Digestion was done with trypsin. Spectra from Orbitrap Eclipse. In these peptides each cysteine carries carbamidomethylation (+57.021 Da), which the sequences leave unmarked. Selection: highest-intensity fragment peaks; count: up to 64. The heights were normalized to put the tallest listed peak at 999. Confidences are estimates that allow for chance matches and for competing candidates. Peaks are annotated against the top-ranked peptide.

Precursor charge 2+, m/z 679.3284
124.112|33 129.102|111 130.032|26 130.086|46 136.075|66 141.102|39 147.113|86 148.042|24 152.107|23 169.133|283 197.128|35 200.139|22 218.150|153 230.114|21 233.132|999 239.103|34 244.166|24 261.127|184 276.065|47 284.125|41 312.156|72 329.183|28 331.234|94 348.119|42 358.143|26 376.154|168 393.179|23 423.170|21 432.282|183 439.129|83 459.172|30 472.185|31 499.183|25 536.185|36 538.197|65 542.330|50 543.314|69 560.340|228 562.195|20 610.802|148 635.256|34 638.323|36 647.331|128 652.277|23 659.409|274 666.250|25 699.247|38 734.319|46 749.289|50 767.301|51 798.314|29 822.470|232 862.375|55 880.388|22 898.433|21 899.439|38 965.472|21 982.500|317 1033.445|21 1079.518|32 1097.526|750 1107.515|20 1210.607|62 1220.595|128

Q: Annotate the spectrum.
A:
- y1+ +K, 147.113
- y2+ +A, 218.150
- y3+ +L, 331.234
- y4+ +T, 432.282
- y5+ +Q, 560.340
- y6+ +V, 659.409
- y7+ +Y, 822.470
- y8+ +C, 982.500
- y9+ +D, 1097.526
- y10+ +I, 1210.607
- b2+ +M(+15.99)I, 261.127
- b3+ +D, 376.154
- b4+ +C, 536.185
- b5+ +Y, 699.247
- b6+ +V, 798.314
- y1-H2O+, 129.102
- y1-NH3+, 130.086
- y2-H2O+, 200.139
- y5-H2O+, 542.330
- y5-NH3+, 543.314
- y8-NH3+, 965.472
- y9-H2O+, 1079.518
- b2-CH4SO+, 197.128
- b3-CH4SO+, 312.156
- b3-H2O+, 358.143
- b4-CH4SO+, 472.185
- b6-CH4SO+, 734.319
- b7-CH4SO+, 862.375
- a2+, 233.132
- precursor-CH4SO++, 647.331
- internal-QT, 230.114
- internal-DC, 276.065
- internal-VQT, 329.183
- internal-CYV, 423.170
- internal-DCY, 439.129
- internal-DCYV, 538.197
- imm. Y, 136.075

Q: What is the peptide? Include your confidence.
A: M(+15.99)IDCYVQTLAK
Confidence: 0.99

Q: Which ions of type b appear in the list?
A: b2, b3, b4, b5 and b6.